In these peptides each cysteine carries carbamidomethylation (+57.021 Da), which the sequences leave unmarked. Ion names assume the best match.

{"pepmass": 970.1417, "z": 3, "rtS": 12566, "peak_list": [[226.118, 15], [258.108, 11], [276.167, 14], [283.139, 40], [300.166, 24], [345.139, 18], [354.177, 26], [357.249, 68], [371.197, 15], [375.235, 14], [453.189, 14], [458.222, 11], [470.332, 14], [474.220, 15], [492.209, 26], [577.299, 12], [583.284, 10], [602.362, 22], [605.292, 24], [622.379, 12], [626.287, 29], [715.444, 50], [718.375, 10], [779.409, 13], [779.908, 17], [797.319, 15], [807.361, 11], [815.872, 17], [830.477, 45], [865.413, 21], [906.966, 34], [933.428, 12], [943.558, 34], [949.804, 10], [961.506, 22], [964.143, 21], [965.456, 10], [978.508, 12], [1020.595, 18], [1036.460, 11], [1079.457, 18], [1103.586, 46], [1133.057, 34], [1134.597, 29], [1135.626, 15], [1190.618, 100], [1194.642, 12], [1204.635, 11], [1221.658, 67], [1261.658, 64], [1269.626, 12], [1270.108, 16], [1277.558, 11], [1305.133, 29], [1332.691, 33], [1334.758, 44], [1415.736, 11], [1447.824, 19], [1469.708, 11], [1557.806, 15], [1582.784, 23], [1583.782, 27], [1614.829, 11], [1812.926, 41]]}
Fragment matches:
276.17 → y2 +TR
375.24 → y3 +V
602.36 → y5 +NL
715.44 → y6 +L
830.48 → y7 +D
943.56 → y8 +L
1103.59 → y9 +C
1190.62 → y10 +S
1261.66 → y11 +A
1332.69 → y12 +A
1557.81 → y14 +PQ
779.41 → y14(2+)
1614.83 → y15 +G
1812.93 → y17 +PT
906.97 → y17(2+)
1133.06 → y21(2+)
1305.13 → y25(2+)
300.17 → b2 +(+43.01)-QK
965.46 → b9
283.14 → b2-NH3
354.18 → b3-NH3
626.29 → b6-H2O
474.22 → b9-H2O(2+)
1079.46 → b10-NH3
1277.56 → b12-NH3
815.87 → b16-NH3(2+)
964.14 → precursor-H2O(3+)
226.12 → int(PQ)
345.14 → int(AGTD)
453.19 → int(PSHM)
779.91 → y14(2+)+i
Putative peptide: (+43.01)-QKAGTDPSHMPTGPQAASCLDLNLVTR
Assignment confidence: 0.98
Modified residues: carbamylation on the N-terminus; Precursor error: +2.2 ppm; Explained intensity: 58%; Precursor neutral mass: 2907.403 Da
Apparently also in the isolation window: FSQELLSNGELNHLPLK, charge 2, m/z 970.02; its peaks: y3 357.25, y4 470.33, b4 492.21, b5 605.29, b6 718.38, y11 1221.66, y13 1447.82, b13 1469.71, b14 1582.78

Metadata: Source organism: Homo sapiens. Sample conditions: strain: LoVo. The proteins underwent trypsin digestion. MS2 fragmentation method: HCD.